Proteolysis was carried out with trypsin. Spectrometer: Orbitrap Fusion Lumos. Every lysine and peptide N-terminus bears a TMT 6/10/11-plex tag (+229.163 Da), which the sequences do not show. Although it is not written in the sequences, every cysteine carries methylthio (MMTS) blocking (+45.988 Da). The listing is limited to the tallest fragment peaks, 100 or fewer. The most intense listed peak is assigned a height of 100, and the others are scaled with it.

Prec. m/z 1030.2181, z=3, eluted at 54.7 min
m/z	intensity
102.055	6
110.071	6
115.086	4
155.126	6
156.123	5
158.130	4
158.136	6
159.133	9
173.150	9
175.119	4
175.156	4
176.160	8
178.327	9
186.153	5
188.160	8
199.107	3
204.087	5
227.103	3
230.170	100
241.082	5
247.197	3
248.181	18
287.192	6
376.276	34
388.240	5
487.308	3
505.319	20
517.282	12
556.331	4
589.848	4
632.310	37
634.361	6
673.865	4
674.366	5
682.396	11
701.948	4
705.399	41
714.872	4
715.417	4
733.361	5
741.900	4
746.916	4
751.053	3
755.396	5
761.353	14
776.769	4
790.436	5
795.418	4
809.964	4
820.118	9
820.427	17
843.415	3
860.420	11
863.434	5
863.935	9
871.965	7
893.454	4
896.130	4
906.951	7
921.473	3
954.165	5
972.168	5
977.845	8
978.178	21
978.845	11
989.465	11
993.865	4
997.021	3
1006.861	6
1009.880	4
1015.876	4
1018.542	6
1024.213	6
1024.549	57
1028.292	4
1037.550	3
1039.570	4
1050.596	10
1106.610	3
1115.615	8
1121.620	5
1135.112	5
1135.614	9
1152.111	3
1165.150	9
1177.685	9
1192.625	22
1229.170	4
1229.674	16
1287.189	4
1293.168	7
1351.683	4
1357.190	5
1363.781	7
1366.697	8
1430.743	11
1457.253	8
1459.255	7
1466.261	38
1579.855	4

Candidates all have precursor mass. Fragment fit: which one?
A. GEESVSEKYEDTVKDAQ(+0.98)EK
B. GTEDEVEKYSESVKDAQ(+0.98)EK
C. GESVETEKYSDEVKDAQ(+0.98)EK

Answer: B, GTEDEVEKYSESVKDAQ(+0.98)EK. The b and y ion matches total 14 for A, 28 for B and 11 for C.

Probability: 0.99
Fragment matches: y1 +K 376.276, y2 +E 505.319, y3 +Q(+0.98) 634.361, y4 +A 705.399, y5 +D 820.427, y6 +K 1177.685, y8 +SV 1363.781, y8^2 682.396, y9^2 +E 746.916, y10 +S 1579.855, y10^2 790.436, y11^2 +Y 871.965, y12^2 +K 1050.596, y15^2 +EVE 1229.170, b1 +G 287.192, b2 +T 388.240, b3 +E 517.282, b4 +D 632.310, b5 +E 761.353, b6 +V 860.420, b7 +E 989.465, b8^2 +K 673.865, b9^2 +Y 755.396, b11^2 +SE 863.434, b12^2 +S 906.951, b14^2 +VK 1135.112, b15^2 +D 1192.625, b18^2 +AQ(+0.98)E 1357.190, y2-18 487.308, y13-17^2 1106.610, a5 733.361, parent-18^3 1024.213, parent-17^3 1024.549, int. EVEK 715.417, immonium E 102.055, whole tag 230.170, b8^2 13C 674.366, b11^2 13C 863.935, b14^2 13C 1135.614